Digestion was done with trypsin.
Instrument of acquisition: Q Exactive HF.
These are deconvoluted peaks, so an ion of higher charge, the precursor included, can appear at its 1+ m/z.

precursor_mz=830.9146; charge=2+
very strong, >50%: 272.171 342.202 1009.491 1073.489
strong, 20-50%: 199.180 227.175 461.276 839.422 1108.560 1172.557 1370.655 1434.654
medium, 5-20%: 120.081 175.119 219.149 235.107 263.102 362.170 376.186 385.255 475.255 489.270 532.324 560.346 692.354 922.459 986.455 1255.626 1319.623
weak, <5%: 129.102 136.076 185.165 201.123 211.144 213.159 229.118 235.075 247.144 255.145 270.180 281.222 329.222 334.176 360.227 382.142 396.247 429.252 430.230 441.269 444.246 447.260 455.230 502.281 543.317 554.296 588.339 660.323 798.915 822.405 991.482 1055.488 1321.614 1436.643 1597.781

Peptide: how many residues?
13 residues long.

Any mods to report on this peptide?
Yes, the peptide is modified: oxidation on M7 and carbamidomethylation on C9.

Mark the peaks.
175.119 y1 +R, 272.171 y2 +P, 385.255 y3 +I, 532.324 y4 +F, 692.354 y5 +C(+57.02), 839.422 y6 +F, 986.455 y7 +M(+15.99), 1073.489 y8 +S, 1172.557 y9 +V, 1319.623 y10 +F, 1434.654 y11 +D, 227.175 b2 +LL, 342.202 b3 +D, 489.270 b4 +F, 588.339 b5 +V, 822.405 b7 +SM(+15.99), 255.145 y2-NH3, 922.459 y7-CH4SO, 1009.491 y8-CH4SO, 1055.488 y8-H2O, 1108.560 y9-CH4SO, 1255.626 y10-CH4SO, 1370.655 y11-CH4SO, 199.180 a2, 461.276 a4, 560.346 a5, 798.915 p-CH4SO^2, 201.123 int LD-CO, 211.144 int IP, 219.149 int FV-CO, 229.118 int LD, 235.075 int SM(+15.99), 235.107 int DF-CO, 247.144 int FV, 263.102 int DF, 334.176 int FVS, 362.170 int DFV, 376.186 int LDF, 382.142 int SM(+15.99)F, 475.255 int LDFV, 120.081 immonium F

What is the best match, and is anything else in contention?
LLDFVSM(+15.99)FC(+57.02)FIPR
P(correct): 0.99